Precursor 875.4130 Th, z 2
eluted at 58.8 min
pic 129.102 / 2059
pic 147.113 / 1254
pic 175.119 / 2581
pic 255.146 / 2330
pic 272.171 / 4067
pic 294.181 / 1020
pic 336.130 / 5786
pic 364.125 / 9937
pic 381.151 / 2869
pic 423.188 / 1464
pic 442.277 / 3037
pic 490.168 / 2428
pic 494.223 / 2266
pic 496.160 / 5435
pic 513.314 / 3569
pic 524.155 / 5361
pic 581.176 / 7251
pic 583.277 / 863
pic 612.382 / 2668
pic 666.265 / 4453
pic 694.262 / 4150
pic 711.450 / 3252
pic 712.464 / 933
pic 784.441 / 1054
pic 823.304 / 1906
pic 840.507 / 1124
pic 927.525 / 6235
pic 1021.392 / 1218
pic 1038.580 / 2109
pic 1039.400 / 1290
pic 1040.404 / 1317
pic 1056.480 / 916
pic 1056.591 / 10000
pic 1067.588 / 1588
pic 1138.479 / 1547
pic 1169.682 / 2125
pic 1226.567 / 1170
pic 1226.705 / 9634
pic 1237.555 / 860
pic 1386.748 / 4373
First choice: [Gln->pyro-Glu]-QDHC[Carbamidomethyl]GIESEVVAGIPR
P(correct): 99%
Chemical formula: C73H116N22O26S; Calculated mass: 1748.8152 Da; Precursor error: -2.1 ppm; Explained intensity: 56%; Backbone bonds with an ion: 11 of 15; Species: Homo sapiens; Measured neutral mass: 1748.811 Da; Order taken from the database: Q1-H3, S8-E9, G13-I14
Fragment assignments:
175.119,y1
255.146,y2-NH3
272.171,y2
336.130,a3
364.125,b3
442.277,y4
496.160,a4
513.314,y5
524.155,b4
581.176,b5
612.382,y6
666.265,a6
694.262,b6
711.450,y7
823.304,b7
927.525,y9

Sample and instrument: Sample source (organism): Homo sapiens. Experimental condition: clinical group: histologically normal; time: fetal; material: gut; extract: basic reversed-phase peptide fractionation; method: basic reversed-phase fractionation, LTQ Orbitrap Elite; fraction: 14. The fragments were produced by HCD.